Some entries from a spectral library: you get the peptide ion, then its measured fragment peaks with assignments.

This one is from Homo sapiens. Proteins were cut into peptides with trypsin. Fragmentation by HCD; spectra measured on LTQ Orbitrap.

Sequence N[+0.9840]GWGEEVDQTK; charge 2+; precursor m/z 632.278
110.07 / 7, 120.08 / 4, 129.10 / 9 = y(1)-H2O, 130.07 / 3, 130.09 / 3 = y(1)-NH3
132.08 / 3, 136.08 / 4, 147.11 / 7 = y(1), 159.08 / 3, 159.09 / 82 = Imm-W
170.06 / 4, 175.12 / 3, 187.09 / 7, 244.11 / 7 = int GW, 248.16 / 9 = y(2)
259.09 / 4 = int EE, 295.12 / 3, 313.13 / 14, 316.11 / 3 = int GEE, 331.14 / 7 = a(3)
341.12 / 6 = b(3)-H2O, 356.12 / 3, 358.21 / 3 = y(3)-H2O, 359.14 / 8 = b(3), 359.19 / 6 = y(3)-NH3
366.18 / 9, 376.22 / 8 = y(3), 388.16 / 4 = a(4), 416.16 / 10 = b(4), 430.15 / 4
485.17 / 3, 491.25 / 22 = y(4), 518.77 / 6, 527.19 / 4 = b(5)-H2O, 528.74 / 3
529.25 / 4, 537.74 / 7 = y(9)-NH3++, 545.20 / 3 = b(5), 545.30 / 4, 546.25 / 7 = y(9)++
558.74 / 3, 590.31 / 20 = y(5), 610.29 / 5, 610.79 / 8, 623.30 / 5
676.34 / 5, 701.35 / 4 = y(6)-H2O, 702.34 / 4, 704.33 / 3, 719.36 / 28 = y(6)
719.49 / 3, 800.45 / 4, 830.39 / 5 = y(7)-H2O, 831.38 / 3, 832.40 / 3
848.40 / 20 = y(7), 887.40 / 6 = y(8)-H2O, 888.41 / 6 = y(8)-H2O isotope, 899.48 / 25, 905.42 / 100 = y(8)
939.47 / 3, 961.45 / 3, 1091.50 / 4 = y(9), 1092.50 / 4 = y(9) isotope
Match probability: 99%